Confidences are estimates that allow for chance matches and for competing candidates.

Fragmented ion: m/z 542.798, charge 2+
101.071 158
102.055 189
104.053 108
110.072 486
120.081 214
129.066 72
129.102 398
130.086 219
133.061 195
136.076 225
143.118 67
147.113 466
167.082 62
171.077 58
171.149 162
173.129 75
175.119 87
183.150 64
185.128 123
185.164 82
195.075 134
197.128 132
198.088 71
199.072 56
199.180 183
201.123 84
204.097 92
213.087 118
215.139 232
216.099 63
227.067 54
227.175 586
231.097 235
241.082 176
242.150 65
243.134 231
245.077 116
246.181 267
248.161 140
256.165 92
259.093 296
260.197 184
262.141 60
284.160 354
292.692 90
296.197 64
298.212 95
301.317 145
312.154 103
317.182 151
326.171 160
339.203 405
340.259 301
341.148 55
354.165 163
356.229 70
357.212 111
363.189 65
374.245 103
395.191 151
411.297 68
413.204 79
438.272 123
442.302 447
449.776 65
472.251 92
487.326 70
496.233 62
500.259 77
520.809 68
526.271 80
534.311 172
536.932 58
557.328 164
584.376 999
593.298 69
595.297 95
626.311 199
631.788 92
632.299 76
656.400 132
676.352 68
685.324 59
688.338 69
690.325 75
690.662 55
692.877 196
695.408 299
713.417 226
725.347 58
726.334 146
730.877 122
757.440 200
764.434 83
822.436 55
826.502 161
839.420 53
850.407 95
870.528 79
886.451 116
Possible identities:
* EEIEPLQVK, 0.99
Modified residues: none | Bond coverage: 7 of 8 | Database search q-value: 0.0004 | Source protein: Dystonin (Dst, Q91ZU6) | Organism: Mus musculus | Observed mass: 1083.581 Da | Residues the ladder does not order: none
Interpreted peaks:
y1 147.113
y2 246.181
y3 374.245
y4 487.326
y5 584.376
y5++ 292.692
y6 713.417
y6++ 357.212
y7 826.502
b2 259.093
b7 839.420
y1-H2O 129.102
y1-NH3 130.086
y3-H2O 356.229
y6-H2O 695.408
b2-H2O 241.082
b3-H2O 354.165
a1 102.055
a2 231.097
int PLQ 339.203
int PLQV 438.272
Imm-Q 101.071
Another precursor seems to contribute: QSLTVDPVVK (2+), giving b2 216.099, y4 442.302, y5 557.328, y6 656.400, y7 757.440, y8 870.528

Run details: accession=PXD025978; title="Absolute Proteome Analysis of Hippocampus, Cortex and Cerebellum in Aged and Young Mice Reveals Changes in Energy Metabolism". The biological source of the sample is Mus musculus. The sample: strain: C57BL/10J; extract: SDS lysate, MED FASP LysC and trypsin digest. Digestion: trypsin. Instrument: Q Exactive HF (fragmentation by HCD).